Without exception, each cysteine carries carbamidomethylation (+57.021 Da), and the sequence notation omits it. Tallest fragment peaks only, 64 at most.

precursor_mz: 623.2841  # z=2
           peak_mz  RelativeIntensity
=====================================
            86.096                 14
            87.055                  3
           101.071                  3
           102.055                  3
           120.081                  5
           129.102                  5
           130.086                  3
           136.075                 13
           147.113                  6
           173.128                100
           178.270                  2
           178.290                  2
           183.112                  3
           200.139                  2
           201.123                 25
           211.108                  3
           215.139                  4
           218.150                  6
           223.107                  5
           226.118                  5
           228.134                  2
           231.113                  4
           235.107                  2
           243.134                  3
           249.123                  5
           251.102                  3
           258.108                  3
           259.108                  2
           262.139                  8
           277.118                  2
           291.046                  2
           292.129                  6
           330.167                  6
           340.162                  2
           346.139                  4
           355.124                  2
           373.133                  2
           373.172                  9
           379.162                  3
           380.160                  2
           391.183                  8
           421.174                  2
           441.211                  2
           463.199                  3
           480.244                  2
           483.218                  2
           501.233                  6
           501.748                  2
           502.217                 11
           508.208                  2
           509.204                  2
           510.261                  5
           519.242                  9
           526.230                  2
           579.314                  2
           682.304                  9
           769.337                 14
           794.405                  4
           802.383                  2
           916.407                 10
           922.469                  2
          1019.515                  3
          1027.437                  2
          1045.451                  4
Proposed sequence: SLEFSYQEDK
Chance of being right: 0.99
Chemical formula: C55H80N12O21
Monoisotopic mass: 1244.5561 Da
Precursor mass error: -2.0 ppm
Matched intensity: 82%
Precursor neutral mass: 1244.554 Da
Order not shown by the fragments: S1-L2
Annotation:
- y1 +K, 147.113
- y2 +D, 262.139
- y3 +E, 391.183
- y4 +Q, 519.242
- y5 +Y, 682.304
- y6 +S, 769.337
- y7 +F, 916.407
- y8 +E, 1045.451
- b2 +SL, 201.123
- b3 +E, 330.167
- y1-H2O, 129.102
- y1-NH3, 130.086
- y3-H2O, 373.172
- y4-H2O, 501.233
- y4-NH3, 502.217
- y8-H2O, 1027.437
- b2-H2O, 183.112
- a2, 173.128
- int(LE-CO), 215.139
- int(SY-CO), 223.107
- int(FS), 235.107
- int(LE), 243.134
- int(EF-CO), 249.123
- int(SY), 251.102
- int(QE), 258.108
- int(EF-H2O), 259.108
- int(EF), 277.118
- int(YQ), 292.129
- int(QED-H2O), 355.124
- int(QED), 373.133
- int(SYQ), 379.162
- int(YQE), 421.174
- int(SYQE), 508.208
- int(FSYQ), 526.230
- imm(L/I), 86.096
- imm(Q), 101.071
- imm(E), 102.055
- imm(F), 120.081
- imm(Y), 136.075

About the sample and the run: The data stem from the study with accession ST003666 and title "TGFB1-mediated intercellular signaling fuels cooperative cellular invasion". The sample is from Homo sapiens. The sample: material: conditioned medium; strain: follower subpopulation. Cleavage enzyme: trypsin. Instrument: Thermo Orbitrap Fusion Lumos Tribrid; fragmentation: HCD.